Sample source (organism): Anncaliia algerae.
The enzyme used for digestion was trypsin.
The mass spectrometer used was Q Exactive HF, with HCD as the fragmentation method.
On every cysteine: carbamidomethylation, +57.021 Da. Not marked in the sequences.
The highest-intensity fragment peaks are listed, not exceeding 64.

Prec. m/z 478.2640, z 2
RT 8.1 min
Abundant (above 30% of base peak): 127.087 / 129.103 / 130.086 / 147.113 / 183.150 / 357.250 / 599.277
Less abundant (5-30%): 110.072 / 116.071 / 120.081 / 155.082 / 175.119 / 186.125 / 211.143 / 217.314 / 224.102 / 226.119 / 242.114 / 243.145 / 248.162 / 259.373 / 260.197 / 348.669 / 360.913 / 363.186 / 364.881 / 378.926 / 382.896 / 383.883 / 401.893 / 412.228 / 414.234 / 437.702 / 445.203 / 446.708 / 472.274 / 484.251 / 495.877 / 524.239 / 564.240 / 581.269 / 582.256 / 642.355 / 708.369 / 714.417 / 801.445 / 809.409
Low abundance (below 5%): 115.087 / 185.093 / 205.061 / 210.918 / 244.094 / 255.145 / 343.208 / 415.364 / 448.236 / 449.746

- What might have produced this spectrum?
  GPSNKDPLK
Confidence in the match: confident

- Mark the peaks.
  a2 at 127.087, y1-H2O at 129.103, y1-NH3 at 130.086, y1 at 147.113, b2 at 155.082, internal PL-CO at 183.150, internal PS at 185.093, internal PL at 211.143, b3-H2O at 224.102, b3 at 242.114, internal NK at 243.145, y2 at 260.197, b7++ at 348.669, y3 at 357.250, internal SNKD at 445.203, y4 at 472.274, b5 at 484.251, b6-H2O at 581.269, b6-NH3 at 582.256, b6 at 599.277, y6 at 714.417, y7 at 801.445, b8 at 809.409

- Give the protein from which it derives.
  Ribosomal protein L31e (H312_03383, A0A059EWE0), residues 81 to 89.

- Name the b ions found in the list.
  b2, b3, b5, b6, b7 and b8.

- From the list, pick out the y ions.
  y1, y2, y3, y4, y6 and y7.

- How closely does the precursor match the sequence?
  The error is 0.0 ppm relative to the theoretical m/z of 478.2640.